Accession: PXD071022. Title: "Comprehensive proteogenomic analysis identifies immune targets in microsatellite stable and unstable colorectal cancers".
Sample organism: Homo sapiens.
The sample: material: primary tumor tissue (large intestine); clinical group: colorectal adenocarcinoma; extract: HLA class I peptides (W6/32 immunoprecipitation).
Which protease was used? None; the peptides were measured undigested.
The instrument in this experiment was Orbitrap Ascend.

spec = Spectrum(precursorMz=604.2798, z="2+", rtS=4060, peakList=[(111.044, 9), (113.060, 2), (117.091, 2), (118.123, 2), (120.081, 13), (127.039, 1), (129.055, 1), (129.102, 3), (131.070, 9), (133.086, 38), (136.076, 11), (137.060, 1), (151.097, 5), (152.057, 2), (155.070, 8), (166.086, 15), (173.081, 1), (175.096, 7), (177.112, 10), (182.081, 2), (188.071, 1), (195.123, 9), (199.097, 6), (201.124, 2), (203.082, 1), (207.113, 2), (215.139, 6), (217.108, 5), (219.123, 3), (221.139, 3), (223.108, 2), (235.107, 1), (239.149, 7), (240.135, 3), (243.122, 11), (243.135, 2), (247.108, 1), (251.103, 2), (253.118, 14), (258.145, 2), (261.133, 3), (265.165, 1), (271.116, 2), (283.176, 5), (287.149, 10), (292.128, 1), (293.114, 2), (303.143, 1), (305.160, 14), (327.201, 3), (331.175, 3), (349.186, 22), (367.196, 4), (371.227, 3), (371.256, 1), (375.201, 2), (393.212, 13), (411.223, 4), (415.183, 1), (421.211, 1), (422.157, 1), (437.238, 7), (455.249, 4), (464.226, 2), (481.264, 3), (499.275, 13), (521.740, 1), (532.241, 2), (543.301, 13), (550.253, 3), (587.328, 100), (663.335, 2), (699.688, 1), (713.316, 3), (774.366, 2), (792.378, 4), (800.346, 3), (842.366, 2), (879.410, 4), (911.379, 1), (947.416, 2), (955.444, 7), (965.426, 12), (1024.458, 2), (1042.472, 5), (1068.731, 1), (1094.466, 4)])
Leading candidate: IEKEYEYSF (very high, 99%)
Modifications: none; Theoretical neutral mass: 1206.5445 Da; Explained intensity: 20%; Bond coverage: 7 of 8; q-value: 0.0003
Assignments: 120.081 imm. F, 136.076 imm. Y, 166.086 y1, 215.139 a2, 235.107 y2-18, 243.135 b2, 253.118 y2, 371.227 b3, 521.740 b8^2, 663.335 b5, 774.366 b6-18, 792.378 b6, 947.416 y7-18, 955.444 b7, 965.426 y7, 1024.458 b8-18, 1042.472 b8, 1094.466 y8